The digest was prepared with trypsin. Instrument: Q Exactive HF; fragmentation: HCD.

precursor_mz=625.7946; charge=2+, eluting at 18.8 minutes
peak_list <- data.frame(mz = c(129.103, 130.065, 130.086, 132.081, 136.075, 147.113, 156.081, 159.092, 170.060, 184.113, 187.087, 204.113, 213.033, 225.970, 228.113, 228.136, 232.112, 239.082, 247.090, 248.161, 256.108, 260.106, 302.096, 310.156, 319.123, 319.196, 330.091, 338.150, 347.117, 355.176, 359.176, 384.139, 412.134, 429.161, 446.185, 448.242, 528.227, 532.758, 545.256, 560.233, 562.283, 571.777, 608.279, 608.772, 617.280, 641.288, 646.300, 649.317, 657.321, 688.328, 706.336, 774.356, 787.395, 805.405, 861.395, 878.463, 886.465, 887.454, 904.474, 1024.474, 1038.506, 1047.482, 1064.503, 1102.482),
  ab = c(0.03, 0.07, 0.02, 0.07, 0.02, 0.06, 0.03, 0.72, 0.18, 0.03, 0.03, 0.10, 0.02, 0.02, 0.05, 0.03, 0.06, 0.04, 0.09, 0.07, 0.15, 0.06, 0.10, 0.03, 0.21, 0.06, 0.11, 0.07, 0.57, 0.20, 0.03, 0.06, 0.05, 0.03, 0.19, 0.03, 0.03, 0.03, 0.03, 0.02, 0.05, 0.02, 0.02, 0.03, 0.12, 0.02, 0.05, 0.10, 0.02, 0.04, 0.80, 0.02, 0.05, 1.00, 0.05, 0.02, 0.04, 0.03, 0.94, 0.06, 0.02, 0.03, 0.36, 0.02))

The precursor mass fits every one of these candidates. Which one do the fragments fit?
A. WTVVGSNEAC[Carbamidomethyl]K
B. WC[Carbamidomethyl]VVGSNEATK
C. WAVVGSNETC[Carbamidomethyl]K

Answer: B

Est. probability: 99%
Annotation: 129.10 [y1-H2O], 130.09 [y1-NH3], 147.11 [y1], 159.09 [W immonium], 232.11 [int(C[Carbamidomethyl]V-CO)], 248.16 [y2], 260.11 [int(C[Carbamidomethyl]V)], 319.12 [a2], 319.20 [y3], 347.12 [b2], 359.18 [int(C[Carbamidomethyl]VV)], 446.19 [b3], 448.24 [y4], 532.76 [y10++], 545.26 [b4], 562.28 [y5], 617.28 [prec-NH3++], 649.32 [y6], 688.33 [y7-H2O], 706.34 [y7], 787.40 [y8-H2O], 805.41 [y8], 886.47 [y9-H2O], 887.45 [y9-NH3], 904.47 [y9], 1047.48 [y10-NH3], 1064.50 [y10]